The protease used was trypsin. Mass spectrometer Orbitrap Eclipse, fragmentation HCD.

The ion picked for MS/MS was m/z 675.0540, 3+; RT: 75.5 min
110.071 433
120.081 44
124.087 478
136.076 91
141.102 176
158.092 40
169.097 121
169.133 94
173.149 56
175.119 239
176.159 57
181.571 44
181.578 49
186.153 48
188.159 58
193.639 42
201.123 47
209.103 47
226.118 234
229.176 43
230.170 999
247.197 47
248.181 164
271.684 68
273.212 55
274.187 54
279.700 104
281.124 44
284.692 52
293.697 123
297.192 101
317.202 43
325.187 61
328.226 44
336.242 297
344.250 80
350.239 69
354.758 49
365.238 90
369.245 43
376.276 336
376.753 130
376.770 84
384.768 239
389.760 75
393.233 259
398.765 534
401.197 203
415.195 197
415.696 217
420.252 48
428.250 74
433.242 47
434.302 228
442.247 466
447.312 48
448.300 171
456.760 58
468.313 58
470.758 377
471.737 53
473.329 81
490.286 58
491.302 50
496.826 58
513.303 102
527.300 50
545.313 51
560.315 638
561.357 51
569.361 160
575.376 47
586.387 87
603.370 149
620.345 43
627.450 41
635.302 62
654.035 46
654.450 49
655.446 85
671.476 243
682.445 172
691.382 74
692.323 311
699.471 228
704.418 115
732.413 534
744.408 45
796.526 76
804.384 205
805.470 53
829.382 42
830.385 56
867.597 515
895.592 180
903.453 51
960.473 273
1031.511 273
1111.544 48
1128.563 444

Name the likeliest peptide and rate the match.
1) (tmt)-RVTIPVPAGVEDGQTVR, probability 0.99

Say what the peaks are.
whole tag (230.17), y5 (560.32), b5²⁺ (398.77), a6 (867.60), y11 (1128.56), y9 (960.47), y10 (1031.51), a4 (671.48), y1 (175.12), internal PAG (226.12), b4 (699.47), y7 (804.38), b6 (895.59), b4-NH3 (682.45), b6²⁺ (448.30), b3-NH3 (569.36), b3²⁺ (293.70), b3 (586.39), b5 (796.53), b5-H2O²⁺ (389.76), b4²⁺ (350.24), internal VPAG (325.19), b2-NH3 (468.31), b7²⁺ (496.83), y2 (274.19), y9-H2O²⁺ (471.74), b3-H2O²⁺ (284.69), y8 (903.45), y11-NH3 (1111.54), b1²⁺ (193.64), y1-NH3 (158.09)